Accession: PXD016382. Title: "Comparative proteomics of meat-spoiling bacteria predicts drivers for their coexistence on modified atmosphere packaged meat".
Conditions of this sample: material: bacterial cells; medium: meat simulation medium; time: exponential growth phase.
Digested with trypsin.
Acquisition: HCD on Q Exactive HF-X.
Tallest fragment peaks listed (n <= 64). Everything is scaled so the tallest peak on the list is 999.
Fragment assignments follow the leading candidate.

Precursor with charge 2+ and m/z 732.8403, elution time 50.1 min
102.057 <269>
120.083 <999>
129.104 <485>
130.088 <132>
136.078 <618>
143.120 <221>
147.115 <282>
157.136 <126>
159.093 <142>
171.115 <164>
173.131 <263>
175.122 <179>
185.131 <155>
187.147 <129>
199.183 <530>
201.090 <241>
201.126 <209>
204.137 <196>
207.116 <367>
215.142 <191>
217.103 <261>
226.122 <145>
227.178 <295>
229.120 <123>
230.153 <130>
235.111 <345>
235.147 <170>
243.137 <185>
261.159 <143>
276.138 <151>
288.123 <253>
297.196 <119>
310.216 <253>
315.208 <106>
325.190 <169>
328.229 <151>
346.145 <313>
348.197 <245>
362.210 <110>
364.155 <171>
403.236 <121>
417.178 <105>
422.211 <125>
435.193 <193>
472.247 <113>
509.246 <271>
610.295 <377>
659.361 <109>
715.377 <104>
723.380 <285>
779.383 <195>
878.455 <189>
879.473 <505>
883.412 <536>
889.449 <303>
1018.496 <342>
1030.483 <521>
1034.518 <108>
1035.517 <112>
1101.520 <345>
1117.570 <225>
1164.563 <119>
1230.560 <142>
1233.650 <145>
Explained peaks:
E immonium: 102.057
F immonium: 120.083
y1-H2O: 129.104
y1-NH3: 130.088
y1: 147.115
y2: 204.137
a2: 207.116
b2-H2O: 217.103
b2: 235.111
internal SEA: 288.123
b3-H2O: 346.145
b3: 364.155
b4-H2O: 417.178
y4: 422.211
b4: 435.193
y5: 509.246
y6: 610.295
y7: 723.380
y8: 883.412
y9: 1030.483
y10: 1101.520
y11: 1230.560
Rank 1: FSEAFC[+57.0215]LTSSMGK
P(correct): 99%
Modified residues: carbamidomethylation on C6; Calculated mass: 1463.6425 Da; Precursor mass error: +16.1 ppm; Matched intensity: 46%; Backbone bonds with an ion: 10 of 12; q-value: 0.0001; From protein: MurR/RpiR family transcriptional regulator (RAK27_00140, A0AAW9K3Z1); Residues: 208-220; Measured neutral mass: 1463.666 Da; Residues the ladder does not order: F1-S2, S10-M11